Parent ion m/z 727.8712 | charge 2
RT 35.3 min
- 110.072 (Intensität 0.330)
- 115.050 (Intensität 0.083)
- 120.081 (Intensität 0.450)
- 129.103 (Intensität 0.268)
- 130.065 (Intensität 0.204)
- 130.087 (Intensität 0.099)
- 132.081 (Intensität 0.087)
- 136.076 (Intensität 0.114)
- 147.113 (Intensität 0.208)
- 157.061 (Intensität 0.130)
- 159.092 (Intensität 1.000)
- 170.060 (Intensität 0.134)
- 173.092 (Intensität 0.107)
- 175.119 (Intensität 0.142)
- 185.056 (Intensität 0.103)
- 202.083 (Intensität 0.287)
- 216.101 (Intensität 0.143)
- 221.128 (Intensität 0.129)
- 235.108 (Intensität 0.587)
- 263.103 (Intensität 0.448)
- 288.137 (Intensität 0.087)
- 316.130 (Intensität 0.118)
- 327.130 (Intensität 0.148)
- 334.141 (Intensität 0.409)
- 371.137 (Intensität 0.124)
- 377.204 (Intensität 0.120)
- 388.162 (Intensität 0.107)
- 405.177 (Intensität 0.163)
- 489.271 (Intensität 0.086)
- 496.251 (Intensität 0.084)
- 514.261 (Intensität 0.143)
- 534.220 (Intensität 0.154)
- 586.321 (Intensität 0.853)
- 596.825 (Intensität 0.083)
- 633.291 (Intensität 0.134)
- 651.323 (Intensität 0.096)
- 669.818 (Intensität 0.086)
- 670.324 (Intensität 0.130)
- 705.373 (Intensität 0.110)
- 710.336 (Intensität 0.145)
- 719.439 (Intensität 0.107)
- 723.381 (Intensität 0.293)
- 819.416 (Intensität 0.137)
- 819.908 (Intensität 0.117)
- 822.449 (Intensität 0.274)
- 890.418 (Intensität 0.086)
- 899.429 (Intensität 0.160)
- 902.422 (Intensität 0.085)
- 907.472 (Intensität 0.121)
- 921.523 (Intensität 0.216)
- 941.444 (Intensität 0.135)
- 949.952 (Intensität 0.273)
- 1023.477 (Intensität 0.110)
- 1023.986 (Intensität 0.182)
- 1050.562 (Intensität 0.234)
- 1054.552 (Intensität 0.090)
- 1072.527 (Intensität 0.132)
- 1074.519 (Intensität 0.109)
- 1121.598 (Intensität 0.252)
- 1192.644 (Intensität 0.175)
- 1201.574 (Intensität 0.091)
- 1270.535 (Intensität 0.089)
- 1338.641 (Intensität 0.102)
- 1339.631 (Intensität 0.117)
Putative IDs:
  DFAAEVVHPGD[Carbamidomethyl]LK: moderate
Observed mass: 1453.728 Da
What each peak is:
110.072,imm(H)
120.081,imm(F)
129.103,y1-H2O
130.087,y1-NH3
147.113,y1
235.108,a2
263.103,b2
316.130,b3-H2O
327.130,int. PGD[Carbamidomethyl]
334.141,b3
405.177,b4
489.271,y4
534.220,b5
586.321,y5
596.825,y11 2+
633.291,b6
705.373,y6-H2O
723.381,y6
822.449,y7
921.523,y8
1050.562,y9
1121.598,y10
1192.644,y11

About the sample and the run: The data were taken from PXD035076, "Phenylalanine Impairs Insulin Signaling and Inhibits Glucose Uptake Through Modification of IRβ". The biological source of the sample is Homo sapiens. Sample conditions: strain: HepG2; material: cells; genotype: ectopic expression of FLAG-tagged insulin receptor; extract: anti-FLAG immunoprecipitation of insulin receptor, on-bead trypsin digest. Protease: trypsin. For these measurements the instrument was Orbitrap Fusion Lumos and fragmentation was done by HCD.